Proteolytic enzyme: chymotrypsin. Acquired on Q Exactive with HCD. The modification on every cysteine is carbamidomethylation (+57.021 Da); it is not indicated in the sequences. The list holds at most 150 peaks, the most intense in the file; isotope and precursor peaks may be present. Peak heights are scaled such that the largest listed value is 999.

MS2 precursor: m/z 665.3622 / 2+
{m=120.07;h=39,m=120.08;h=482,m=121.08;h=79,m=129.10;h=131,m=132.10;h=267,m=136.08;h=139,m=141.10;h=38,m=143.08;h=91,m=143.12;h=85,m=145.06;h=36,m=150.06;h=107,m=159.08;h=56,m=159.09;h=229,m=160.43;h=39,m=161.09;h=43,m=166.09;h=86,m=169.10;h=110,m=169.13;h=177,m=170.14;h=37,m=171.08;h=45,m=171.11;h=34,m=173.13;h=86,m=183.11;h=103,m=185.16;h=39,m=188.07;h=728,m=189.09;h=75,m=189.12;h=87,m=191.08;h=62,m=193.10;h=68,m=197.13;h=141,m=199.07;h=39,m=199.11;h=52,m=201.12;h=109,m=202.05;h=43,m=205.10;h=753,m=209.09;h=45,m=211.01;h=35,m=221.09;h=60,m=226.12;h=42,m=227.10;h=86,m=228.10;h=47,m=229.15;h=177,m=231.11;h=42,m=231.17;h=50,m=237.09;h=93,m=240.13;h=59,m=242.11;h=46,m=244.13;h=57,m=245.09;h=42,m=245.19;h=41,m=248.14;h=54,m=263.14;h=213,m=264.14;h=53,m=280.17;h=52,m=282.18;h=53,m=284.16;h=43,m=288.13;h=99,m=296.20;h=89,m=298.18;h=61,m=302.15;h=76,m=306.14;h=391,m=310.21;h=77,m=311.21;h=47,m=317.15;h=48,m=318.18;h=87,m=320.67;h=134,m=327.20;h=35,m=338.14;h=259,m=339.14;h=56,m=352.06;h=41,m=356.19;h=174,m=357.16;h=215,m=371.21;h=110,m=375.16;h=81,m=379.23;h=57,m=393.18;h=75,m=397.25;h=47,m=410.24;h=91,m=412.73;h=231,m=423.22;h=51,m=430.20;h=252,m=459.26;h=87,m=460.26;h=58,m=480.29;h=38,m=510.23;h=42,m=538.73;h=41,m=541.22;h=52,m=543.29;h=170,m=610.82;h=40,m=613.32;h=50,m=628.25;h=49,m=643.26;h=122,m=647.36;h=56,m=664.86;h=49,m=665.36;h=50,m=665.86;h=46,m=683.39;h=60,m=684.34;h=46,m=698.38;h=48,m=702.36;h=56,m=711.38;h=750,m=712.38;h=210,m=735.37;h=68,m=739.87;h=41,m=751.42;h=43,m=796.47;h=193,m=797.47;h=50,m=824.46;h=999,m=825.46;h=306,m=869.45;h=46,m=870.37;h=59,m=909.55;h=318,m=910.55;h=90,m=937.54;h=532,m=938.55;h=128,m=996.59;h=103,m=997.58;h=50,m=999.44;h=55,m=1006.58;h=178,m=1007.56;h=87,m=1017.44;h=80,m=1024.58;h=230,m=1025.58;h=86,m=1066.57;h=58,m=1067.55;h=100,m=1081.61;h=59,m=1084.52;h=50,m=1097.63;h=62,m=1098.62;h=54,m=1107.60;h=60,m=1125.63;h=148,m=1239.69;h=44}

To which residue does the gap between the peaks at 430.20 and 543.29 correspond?
Subtraction gives 113.09, which matches the residue mass of leucine or isoleucine (L/I) (113.08).

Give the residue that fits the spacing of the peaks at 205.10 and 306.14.
Observed difference: 101.04. Matching residue: threonine (T). Residue mass: 101.05.

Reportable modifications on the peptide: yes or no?
No, none.

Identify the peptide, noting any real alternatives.
RSADLPAIISTW [very high, 99%]

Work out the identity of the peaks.
b8	824.46
y1	205.10
b7	711.38
b9	937.54
y2	306.14
a9	909.55
b8 iso1	825.46
b4	430.20
b8++	412.73
b10	1024.58
imm. W	159.09
b7 iso1	712.38
a8	796.47
b7++	356.19
b5	543.29
b11	1125.63
b6++	320.67
b9 iso1	938.55
int. PA	169.10
int. IS	201.12
a10	996.59
int. IS-H2O	183.11
y2-H2O	288.13
a9 iso1	910.55
b10-NH3	1007.56
b10 iso1	1025.58
int. IS-CO	173.13
y3-H2O	375.16
y3	393.18
int. ST	189.09
a11	1097.63
a7	683.39
b11-H2O	1107.60
int. LPA	282.18
a8 iso1	797.47
precursor++	665.36
precursor++ iso1	665.86
int. ST-H2O	171.08
int. ST-CO	161.09
int. PA-CO	141.10

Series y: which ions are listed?
y1, y2 and y3.

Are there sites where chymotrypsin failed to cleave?
No.

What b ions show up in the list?
b4, b5, b6, b7, b8, b9, b10 and b11.

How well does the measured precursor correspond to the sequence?
Theoretical m/z = 665.3617, thus error = +0.7 ppm.